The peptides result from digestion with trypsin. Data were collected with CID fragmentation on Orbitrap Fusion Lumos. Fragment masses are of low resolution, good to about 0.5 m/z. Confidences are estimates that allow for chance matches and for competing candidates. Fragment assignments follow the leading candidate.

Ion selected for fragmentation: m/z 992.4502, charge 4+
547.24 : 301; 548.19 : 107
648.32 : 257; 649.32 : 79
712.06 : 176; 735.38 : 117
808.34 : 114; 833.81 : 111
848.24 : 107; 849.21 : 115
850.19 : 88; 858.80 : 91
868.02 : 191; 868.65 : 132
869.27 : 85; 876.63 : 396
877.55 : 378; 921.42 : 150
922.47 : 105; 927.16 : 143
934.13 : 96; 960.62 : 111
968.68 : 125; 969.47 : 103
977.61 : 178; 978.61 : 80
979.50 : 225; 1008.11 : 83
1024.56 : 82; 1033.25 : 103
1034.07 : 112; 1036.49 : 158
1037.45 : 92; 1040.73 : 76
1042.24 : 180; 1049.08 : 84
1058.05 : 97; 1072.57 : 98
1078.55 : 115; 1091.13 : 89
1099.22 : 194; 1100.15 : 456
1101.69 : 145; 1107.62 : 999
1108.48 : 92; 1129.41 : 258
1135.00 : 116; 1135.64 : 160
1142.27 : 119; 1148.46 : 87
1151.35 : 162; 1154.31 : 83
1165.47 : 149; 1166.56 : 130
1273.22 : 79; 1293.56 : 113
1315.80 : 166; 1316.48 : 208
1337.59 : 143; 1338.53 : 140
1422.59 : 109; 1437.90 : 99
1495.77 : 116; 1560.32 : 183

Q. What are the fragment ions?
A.
  547.24 y3
  548.19 y3 iso1
  648.32 y4
  649.32 y4 iso1
  735.38 y5
  808.34 b6
  876.63 y12++
  921.42 b7
  922.47 b7 iso1
  927.16 y13++
  977.61 y14++
  1036.49 b8
  1037.45 b8 iso1
  1042.24 y15++
  1049.08 b17-H2O++
  1058.05 b17++
  1107.62 y16++
  1151.35 y17++
  1165.47 b9
  1166.56 b9 iso1
  1273.22 y19++
  1293.56 b10
  1315.80 b20++
  1337.59 y10
  1338.53 y10 iso1
  1422.59 b11
  1437.90 b22++

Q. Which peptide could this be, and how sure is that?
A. {"(tmt)-GGTM(ox)TDLDEQEDESMETTGK(tmt)DEDENSTGNK(tmt)": "99%"}

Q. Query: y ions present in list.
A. y3, y4, y5, y10, y12, y13, y14, y15, y16, y17 and y19.

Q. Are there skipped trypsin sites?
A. The sequence shows 1: after K20.

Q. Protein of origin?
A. SWI/SNF complex subunit SMARCC2 (SMARCC2, Q8TAQ2), residues 374 to 403.